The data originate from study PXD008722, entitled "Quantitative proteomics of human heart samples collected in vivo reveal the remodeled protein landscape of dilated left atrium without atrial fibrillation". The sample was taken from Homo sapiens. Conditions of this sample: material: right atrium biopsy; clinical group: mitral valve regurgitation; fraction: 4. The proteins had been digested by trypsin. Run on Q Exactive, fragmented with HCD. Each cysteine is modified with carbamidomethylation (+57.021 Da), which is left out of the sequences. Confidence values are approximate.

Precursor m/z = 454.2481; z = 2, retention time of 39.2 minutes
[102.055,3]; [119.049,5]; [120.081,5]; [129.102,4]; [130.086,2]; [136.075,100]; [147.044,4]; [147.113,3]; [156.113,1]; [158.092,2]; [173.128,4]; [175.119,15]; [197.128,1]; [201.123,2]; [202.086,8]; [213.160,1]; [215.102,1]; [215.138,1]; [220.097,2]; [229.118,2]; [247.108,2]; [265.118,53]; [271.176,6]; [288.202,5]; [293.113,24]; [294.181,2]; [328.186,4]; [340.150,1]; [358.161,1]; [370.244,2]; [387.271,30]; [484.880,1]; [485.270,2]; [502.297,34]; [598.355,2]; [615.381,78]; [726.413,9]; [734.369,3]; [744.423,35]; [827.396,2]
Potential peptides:
* YEIN(+0.98)VLR: almost certain
PTMs: deamidation on N4
Precursor error: +0.6 ppm
Bond coverage: 6 of 6
Measured neutral mass: 906.482 Da
Order taken from the database: none
Interpreted peaks: y1 +R at 175.119 | y2 +L at 288.202 | y3 +V at 387.271 | y4 +N(+0.98) at 502.297 | y5 +I at 615.381 | y6 +E at 744.423 | b2 +YE at 293.113 | y1-NH3 at 158.092 | y2-NH3 at 271.176 | y3-NH3 at 370.244 | y4-NH3 at 485.270 | y5-NH3 at 598.355 | y6-H2O at 726.413 | a2 at 265.118 | internal IN(+0.98)-CO at 201.123 | internal VL at 213.160 | internal N(+0.98)V at 215.102 | internal IN(+0.98) at 229.118 | internal IN(+0.98)V at 328.186 | internal EIN(+0.98)-H2O at 340.150 | internal EIN(+0.98) at 358.161 | immonium E at 102.055 | immonium Y at 136.075